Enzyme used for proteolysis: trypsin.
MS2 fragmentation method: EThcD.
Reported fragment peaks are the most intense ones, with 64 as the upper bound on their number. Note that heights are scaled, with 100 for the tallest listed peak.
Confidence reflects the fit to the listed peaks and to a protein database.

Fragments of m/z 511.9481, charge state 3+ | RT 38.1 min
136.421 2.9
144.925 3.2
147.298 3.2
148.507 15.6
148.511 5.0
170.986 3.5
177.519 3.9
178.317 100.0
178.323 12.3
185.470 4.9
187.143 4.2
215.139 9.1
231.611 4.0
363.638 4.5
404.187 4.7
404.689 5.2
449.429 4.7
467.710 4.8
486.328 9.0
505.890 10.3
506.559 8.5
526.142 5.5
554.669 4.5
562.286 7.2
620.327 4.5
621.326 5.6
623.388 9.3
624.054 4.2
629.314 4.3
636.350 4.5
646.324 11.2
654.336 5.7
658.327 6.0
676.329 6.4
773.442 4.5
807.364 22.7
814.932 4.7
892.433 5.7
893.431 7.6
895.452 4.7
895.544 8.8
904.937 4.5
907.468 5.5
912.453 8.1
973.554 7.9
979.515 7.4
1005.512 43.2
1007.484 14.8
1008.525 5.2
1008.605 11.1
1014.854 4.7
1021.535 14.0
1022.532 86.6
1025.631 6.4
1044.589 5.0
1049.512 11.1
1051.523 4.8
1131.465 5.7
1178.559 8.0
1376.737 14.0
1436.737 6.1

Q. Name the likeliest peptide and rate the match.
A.
1) IILEHHVNAFGQR - 99%

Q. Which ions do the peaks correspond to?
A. y_11^2+ at 654.336 | z_5 at 562.286 | z_6 +N at 676.329 | z_8 +HV at 912.453 | z_9 +H at 1049.512 | z_10 +E at 1178.559 | z_11^2+ +L at 646.324 | c_4 at 486.328 | c_5 +H at 623.388 | c_8 +HVN at 973.554 | c_9 +A at 1044.589 | c_12 +FGQ at 1376.737

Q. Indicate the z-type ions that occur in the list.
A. z5, z6, z8, z9, z10 and z11.

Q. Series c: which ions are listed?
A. c4, c5, c8, c9 and c12.

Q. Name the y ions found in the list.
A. y11.

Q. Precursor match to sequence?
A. Expected m/z 511.9477; deviation +0.8 ppm.